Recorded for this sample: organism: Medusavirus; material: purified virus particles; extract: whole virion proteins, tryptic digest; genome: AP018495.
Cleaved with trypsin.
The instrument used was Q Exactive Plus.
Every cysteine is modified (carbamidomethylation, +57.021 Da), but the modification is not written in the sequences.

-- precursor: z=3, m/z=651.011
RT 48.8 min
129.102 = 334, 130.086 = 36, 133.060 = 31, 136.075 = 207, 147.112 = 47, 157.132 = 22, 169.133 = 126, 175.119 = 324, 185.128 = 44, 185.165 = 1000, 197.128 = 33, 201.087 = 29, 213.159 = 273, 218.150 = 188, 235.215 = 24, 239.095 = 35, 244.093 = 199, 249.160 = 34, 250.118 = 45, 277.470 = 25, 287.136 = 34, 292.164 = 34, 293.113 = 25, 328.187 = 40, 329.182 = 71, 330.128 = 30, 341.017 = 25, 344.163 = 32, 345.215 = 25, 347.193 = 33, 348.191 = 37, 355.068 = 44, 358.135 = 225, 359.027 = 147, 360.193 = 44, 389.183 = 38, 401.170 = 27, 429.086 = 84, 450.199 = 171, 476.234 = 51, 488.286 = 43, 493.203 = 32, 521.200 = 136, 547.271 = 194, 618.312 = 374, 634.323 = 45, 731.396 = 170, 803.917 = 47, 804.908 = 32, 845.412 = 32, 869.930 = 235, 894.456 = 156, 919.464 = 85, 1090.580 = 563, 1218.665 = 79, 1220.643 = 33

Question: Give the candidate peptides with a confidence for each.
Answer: LVDQNYKPVYIAAEEAK (very high, 99%)

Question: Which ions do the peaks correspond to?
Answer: 129.102 y1-18 | 130.086 y1-17 | 136.075 Imm-Y | 147.112 y1 | 157.132 IA-28 internal | 169.133 PV-28 internal | 185.128 IA internal | 185.165 a2 | 197.128 PV internal | 201.087 AE internal | 213.159 b2 | 218.150 y2 | 244.093 DQ internal | 292.164 YK internal | 328.187 b3 | 329.182 y3-18 | 330.128 AEE internal | 347.193 y3 | 348.191 YIA internal | 358.135 DQN internal | 360.193 PVY internal | 476.234 y4 | 488.286 YKPV internal | 521.200 DQNY internal | 547.271 y5 | 618.312 y6 | 731.396 y7 | 803.917 y14-17^2+ | 869.930 y15^2+ | 894.456 y8 | 919.464 y16^2+ | 1090.580 y10 | 1218.665 y11 | 1220.643 b10